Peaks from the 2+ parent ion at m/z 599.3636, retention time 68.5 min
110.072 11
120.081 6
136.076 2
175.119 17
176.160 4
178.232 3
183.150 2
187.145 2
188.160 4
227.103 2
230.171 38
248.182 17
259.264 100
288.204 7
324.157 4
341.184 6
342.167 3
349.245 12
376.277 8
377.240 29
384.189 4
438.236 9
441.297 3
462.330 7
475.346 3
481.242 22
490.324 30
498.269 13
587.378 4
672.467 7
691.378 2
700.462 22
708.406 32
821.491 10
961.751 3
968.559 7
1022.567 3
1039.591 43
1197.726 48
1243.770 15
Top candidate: [TMT6plex]-FIPLPPER
ID confidence: 99%
Runners-up: n/a
Modified residues: a TMT 6/10/11-plex tag on the N-terminus
Elemental formula: C55[13C]4H93N12[15N]O13
Precursor error: +0.5 ppm
Matched intensity: 54%
From protein: UvrABC system protein A (uvrA, O34863)
Protein positions: 597-604
Neutral mass: 1196.713 Da
Explained peaks: 1197.726 is prec; 230.171 is whole tag; 708.406 is y6; 490.324 is b2; 377.240 is b1; 700.462 is b4; 481.242 is y4-NH3; 175.119 is y1; 498.269 is y4; 349.245 is a1; 821.491 is y7; 672.467 is a4; 462.330 is a2; 120.081 is immonium F; 384.189 is y3-NH3; 587.378 is b3; 324.157 is int(PPE); 691.378 is y6-NH3

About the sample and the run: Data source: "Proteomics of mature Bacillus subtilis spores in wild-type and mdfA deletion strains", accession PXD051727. The analysed material came from Bacillus subtilis PY79. Sample conditions: strain: PY79; material: mature spores; extract: high pH reversed-phase peptide fraction; fraction: 6. The peptides come from proteins digested with trypsin. Tandem mass spectra were obtained on Orbitrap Fusion.